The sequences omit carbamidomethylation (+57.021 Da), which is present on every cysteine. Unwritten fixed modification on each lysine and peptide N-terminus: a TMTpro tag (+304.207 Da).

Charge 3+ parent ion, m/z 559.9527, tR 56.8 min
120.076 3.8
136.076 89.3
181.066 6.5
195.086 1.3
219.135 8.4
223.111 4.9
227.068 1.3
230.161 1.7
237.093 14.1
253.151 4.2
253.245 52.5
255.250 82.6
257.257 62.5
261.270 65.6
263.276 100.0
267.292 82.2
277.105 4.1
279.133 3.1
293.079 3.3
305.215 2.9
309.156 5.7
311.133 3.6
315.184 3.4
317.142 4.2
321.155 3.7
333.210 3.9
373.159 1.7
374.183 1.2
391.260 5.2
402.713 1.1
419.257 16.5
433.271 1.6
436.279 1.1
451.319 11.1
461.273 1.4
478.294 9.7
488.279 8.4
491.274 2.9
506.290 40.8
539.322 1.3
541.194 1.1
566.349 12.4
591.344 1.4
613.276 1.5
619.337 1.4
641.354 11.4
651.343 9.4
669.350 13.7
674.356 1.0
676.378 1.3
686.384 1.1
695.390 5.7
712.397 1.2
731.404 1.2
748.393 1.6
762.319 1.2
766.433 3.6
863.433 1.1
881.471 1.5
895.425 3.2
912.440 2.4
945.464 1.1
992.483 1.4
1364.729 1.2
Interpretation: NSYQDAEDK
Chance of being right: 90%
Not ruled out: none
Chemical formula: C59[13C]14H114N14[15N]4O26
Error: -8.3 ppm
Explained intensity: 31%
Cleavages seen: 7 of 8
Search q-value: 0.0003
Neutral mass: 1676.836 Da
Fragment assignments: 451.319: y1, 566.349: y2, 695.390: y3, 766.433: y4, 419.257: b1, 506.290: b2, 669.350: b3, 912.440: b5, 863.433: y5-H2O, 992.483: y6-NH3, 488.279: b2-H2O, 651.343: b3-H2O, 895.425: b5-NH3, 391.260: a1, 478.294: a2, 641.354: a3, 136.076: Imm-Y, 305.215: intact tag

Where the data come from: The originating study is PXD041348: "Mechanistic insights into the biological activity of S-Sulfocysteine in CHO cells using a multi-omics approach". The sample originates from Cricetulus griseus. Digestion enzyme: trypsin. Which instrument? timsTOF Pro.